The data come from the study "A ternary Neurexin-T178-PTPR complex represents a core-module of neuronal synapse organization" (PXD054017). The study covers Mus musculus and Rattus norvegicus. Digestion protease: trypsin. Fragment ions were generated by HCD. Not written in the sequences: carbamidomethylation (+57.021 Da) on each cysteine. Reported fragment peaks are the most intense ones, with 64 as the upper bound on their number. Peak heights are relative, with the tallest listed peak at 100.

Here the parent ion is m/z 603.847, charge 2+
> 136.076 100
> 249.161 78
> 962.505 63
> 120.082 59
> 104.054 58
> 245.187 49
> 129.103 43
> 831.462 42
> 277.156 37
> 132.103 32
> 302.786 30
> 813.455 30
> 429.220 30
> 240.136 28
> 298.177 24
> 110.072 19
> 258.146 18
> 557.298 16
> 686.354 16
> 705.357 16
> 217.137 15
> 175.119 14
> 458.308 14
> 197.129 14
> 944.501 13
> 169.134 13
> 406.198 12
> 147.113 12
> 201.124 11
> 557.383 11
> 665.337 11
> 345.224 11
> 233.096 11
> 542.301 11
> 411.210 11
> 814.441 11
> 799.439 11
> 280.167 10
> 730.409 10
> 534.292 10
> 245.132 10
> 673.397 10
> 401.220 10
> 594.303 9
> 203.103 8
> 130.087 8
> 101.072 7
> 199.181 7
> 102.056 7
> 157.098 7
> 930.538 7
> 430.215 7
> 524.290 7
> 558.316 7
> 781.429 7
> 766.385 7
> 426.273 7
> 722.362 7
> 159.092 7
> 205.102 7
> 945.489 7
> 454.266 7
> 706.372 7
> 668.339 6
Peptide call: YLEKPVTMLL
Assignment confidence: 99%
Alternatives: nothing close
Modified residues: none
Molecular formula: C57H95N11O15S
Monoisotopic mass: 1205.6730 Da
Intensity explained: 66%
Organism: Rattus norvegicus
Order not shown by the fragments: Y1-L2, P5-V6
What each peak is: 132.103 is y1; 245.187 is y2; 673.397 is y6; 930.538 is y8; 277.156 is b2; 406.198 is b3; 534.292 is b4; 730.409 is b6; 831.462 is b7; 962.505 is b8; 813.455 is b7-H2O; 814.441 is b7-NH3; 944.501 is b8-H2O; 945.489 is b8-NH3; 249.161 is a2; 169.134 is int(PV-CO); 197.129 is int(PV); 201.124 is int(VT); 205.102 is int(TM-CO); 217.137 is int(ML-CO); 233.096 is int(TM); 240.136 is int(EK-H2O); 245.132 is int(ML); 258.146 is int(EK); 280.167 is int(PVT-H2O); 298.177 is int(PVT); 426.273 is int(KPVT); 429.220 is int(PVTM); 454.266 is int(EKPV); 542.301 is int(PVTML); 102.056 is immonium E; 104.054 is immonium M; 136.076 is immonium Y